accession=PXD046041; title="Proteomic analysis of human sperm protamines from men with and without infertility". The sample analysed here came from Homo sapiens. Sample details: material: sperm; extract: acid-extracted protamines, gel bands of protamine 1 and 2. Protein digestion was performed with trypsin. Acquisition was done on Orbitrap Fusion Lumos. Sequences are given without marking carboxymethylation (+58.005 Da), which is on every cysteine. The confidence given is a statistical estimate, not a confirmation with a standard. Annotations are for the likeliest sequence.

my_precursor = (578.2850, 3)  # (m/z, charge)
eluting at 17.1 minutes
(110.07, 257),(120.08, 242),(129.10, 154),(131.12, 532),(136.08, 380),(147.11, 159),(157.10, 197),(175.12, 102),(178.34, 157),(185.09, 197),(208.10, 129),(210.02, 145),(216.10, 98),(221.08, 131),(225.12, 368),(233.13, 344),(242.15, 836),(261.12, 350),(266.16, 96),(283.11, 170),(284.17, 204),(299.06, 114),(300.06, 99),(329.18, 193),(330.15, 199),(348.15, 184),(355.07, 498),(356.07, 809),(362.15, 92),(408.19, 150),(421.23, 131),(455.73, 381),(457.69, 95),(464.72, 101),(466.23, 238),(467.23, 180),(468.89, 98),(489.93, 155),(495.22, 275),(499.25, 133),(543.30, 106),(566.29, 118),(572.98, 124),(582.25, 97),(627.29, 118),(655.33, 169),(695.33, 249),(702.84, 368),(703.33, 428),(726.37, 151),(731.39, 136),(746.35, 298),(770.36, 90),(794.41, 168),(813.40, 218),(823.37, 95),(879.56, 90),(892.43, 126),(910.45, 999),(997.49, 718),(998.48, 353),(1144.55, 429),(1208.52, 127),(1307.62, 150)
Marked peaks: [(147.11, "y1+"), (284.17, "y2+"), (421.23, "y3+"), (655.33, "y5+"), (726.37, "y6+"), (813.40, "y7+"), (910.45, "y8+"), (455.73, "y8++"), (997.49, "y9+"), (499.25, "y9++"), (1144.55, "y10+"), (1307.62, "y11+"), (702.84, "y12++"), (468.89, "y12+++"), (746.35, "y13++"), (242.15, "b2+"), (329.18, "b3+"), (129.10, "y1-H2O+"), (266.16, "y2-H2O+"), (892.43, "y8-H2O+"), (225.12, "b2-NH3+"), (157.10, "internal-SP-CO"), (185.09, "internal-SP"), (216.10, "internal-QS"), (233.13, "internal-PY-CO"), (261.12, "internal-PY"), (330.15, "internal-SPY-H2O"), (348.15, "internal-SPY"), (408.19, "internal-PYF"), (495.22, "internal-SPYF"), (627.29, "internal-PSASFH"), (110.07, "Imm-H"), (120.08, "Imm-F"), (136.08, "Imm-Y"), (703.33, "y12++ isotope")]
Top candidate: LQSPYFSPSASFHHK - high
Mods: none
Formula: C81H113N21O22
Mass error: -2.2 ppm
Cleavages seen: 12 of 14
Source protein: Protein chibby homolog 2 (CBY2, Q8NA61)
Position in protein: 142-156
Taxon: Homo sapiens
Observed mass: 1731.833 Da
Stretches of unproven order: L1-Q2, S11-F12